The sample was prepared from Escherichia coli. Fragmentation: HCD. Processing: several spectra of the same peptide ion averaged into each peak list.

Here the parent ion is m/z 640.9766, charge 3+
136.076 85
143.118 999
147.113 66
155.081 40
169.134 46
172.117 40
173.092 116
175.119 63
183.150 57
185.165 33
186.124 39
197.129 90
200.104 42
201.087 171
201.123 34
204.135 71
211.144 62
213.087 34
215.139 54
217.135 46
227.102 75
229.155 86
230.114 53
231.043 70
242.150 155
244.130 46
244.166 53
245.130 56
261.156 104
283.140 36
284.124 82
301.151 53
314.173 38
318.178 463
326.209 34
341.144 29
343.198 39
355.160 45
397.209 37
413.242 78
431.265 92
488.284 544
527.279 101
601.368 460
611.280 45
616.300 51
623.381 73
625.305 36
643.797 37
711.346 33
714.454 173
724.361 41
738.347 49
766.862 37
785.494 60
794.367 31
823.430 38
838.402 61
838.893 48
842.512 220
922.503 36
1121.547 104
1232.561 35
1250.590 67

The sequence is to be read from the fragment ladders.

The neutral mass is 1919.908 Da for the 3+ precursor at m/z 640.9766.

Reading the y ions from the C-terminus, with water plus a proton (19.018) as the start:
y1 147.113: +128.095 = K
y2 204.135: +57.022 = G
y3 261.156: +57.021 = G
y4 318.178: +57.022 = G
y5 431.265: +113.087 = L/I
y6 488.284: +57.019 = G
y7 601.368: +113.084 = L/I
y8 714.454: +113.086 = L/I
y9 785.494: +71.040 = A
y10 842.512: +57.018 = G
y11 1250.590: +408.078 = C(+305.07)
Spacing between the final y ion and MH+: 670.33 = a stretch of undetermined residues

These steps get as far as (670.33 Da)C(+305.07)GALLGLGGGK, leaving the gaps open. Read L as L or I.

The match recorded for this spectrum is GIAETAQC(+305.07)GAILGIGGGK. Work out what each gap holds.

Gap 670.33 -> GIAETAQ (670.329)
Total: 1919.908 Da calculated, 1919.908 Da from the precursor.

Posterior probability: 0.99
Assignments: 143.118 a2; 147.113 y1; 155.081 internal TA-H2O; 173.092 internal TA; 186.124 y2-H2O; 200.104 internal AQ; 201.087 internal AE; 204.135 y2; 242.150 b3; 244.130 y3-NH3; 261.156 y3; 301.151 y4-NH3; 314.173 internal IAE; 318.178 y4; 413.242 y10-NH3^2; 431.265 y5; 488.284 y6; 601.368 y7; 714.454 y8; 766.862 y14-H2O^2; 785.494 y9; 842.512 y10; 1250.590 y11